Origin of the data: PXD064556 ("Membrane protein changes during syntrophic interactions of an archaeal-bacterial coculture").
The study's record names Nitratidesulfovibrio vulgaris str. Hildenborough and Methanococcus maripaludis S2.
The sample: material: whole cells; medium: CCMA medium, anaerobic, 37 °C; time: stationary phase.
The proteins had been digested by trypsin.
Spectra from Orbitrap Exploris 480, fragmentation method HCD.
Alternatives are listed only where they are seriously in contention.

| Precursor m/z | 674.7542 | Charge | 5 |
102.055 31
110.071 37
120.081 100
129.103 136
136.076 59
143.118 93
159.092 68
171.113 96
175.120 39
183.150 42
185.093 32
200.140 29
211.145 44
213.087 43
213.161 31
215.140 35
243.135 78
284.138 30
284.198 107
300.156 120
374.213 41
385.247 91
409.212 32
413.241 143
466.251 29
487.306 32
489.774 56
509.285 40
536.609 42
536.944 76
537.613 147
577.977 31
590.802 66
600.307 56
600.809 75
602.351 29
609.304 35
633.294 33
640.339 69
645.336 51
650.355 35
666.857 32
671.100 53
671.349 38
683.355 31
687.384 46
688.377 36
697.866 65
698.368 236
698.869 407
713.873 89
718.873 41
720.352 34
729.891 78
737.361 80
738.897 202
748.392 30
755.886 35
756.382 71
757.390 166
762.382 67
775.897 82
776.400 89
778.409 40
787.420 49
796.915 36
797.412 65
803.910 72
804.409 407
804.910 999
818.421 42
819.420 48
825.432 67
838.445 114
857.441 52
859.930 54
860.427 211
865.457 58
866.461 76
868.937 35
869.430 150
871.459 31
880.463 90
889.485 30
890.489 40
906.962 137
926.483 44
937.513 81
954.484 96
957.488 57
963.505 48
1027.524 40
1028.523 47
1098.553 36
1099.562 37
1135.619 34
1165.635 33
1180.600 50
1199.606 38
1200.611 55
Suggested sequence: AKHATPKLDQLESGPWPSFVSDIKQEAAYR (99%)
PTMs: none; Molecular formula: C152H233N41O46; Calculated mass: 3368.7153 Da; Intensity explained: 25%; Cleavages seen: 15 of 29; From protein: Sulfite reductase, dissimilatory-type subunit alpha (dsvA, P45574); Protein's organism: Nitratidesulfovibrio vulgaris; Measured neutral mass: 3368.735 Da
Annotated peaks:
b14(2+)	738.897
y13(2+)	757.390
y14(3+)	537.613
Imm-F	120.081
y25(3+)	954.484
b16(2+)	880.463
y12(2+)	713.873
y6	737.361
b14-H2O(2+)	729.891
y11(2+)	640.339
Imm-W	159.092
y10(2+)	590.802
y14-H2O(2+) iso1	797.412
Imm-Y	136.076
y7	865.457
y8(2+)	489.774
y10	1180.600
b15(2+)	787.420
b18-H2O(2+)	963.505
b5	509.285
y1	175.120
precursor-NH3(5+)	671.349
Imm-H	110.071
y14-H2O(2+)	796.915
y5	609.304
int. PSFVSD	633.294
Imm-E	102.055
b16-H2O(2+)	871.459
b2	200.140
b11(2+)	602.351
Likely co-fragmented peptide: LGIEPDPVTAAHMAELAGAR, charge 3, m/z 673.69; its peaks: b2 171.113, b3 284.198, y4 374.213, b4 413.241, y7 687.384, y8 818.421